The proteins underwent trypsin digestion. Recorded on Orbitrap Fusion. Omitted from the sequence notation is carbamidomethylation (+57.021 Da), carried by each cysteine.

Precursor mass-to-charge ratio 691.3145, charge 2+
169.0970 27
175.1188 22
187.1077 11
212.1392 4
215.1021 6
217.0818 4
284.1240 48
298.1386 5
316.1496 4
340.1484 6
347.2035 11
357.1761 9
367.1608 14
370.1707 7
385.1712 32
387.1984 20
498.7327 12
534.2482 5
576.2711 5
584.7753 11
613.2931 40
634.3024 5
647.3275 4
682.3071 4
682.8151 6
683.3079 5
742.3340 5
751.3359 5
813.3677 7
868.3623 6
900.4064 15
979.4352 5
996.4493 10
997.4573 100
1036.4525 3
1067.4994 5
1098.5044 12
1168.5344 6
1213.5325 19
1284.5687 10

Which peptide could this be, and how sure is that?
- PADTPSAEPEPDR (99%)

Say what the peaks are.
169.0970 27 b2
175.1188 22 y1
187.1077 11 n/a
212.1392 4 n/a
215.1021 6 n/a
217.0818 4 int DT
284.1240 48 b3
298.1386 5 int AEP
316.1496 4 n/a
340.1484 6 n/a
347.2035 11 n/a
357.1761 9 a4
367.1608 14 b4-H2O
370.1707 7 y3-NH3
385.1712 32 b4
387.1984 20 y3
498.7327 12 n/a
534.2482 5 n/a
576.2711 5 n/a
584.7753 11 n/a
613.2931 40 y5
634.3024 5 n/a
647.3275 4 n/a
682.3071 4 precursor-H2O++
682.8151 6 precursor-H2O++ isotope
683.3079 5 n/a
742.3340 5 y6
751.3359 5 n/a
813.3677 7 y7
868.3623 6 n/a
900.4064 15 y8
979.4352 5 n/a
996.4493 10 n/a
997.4573 100 y9
1036.4525 3 n/a
1067.4994 5 n/a
1098.5044 12 y10
1168.5344 6 n/a
1213.5325 19 y11
1284.5687 10 y12

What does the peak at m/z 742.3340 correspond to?
m/z 742.3340 is identified as y6, representing the last 6 residues (EPEPDR), charge 1+.

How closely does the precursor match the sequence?
Theoretical m/z 691.3151; mass error -0.9 ppm.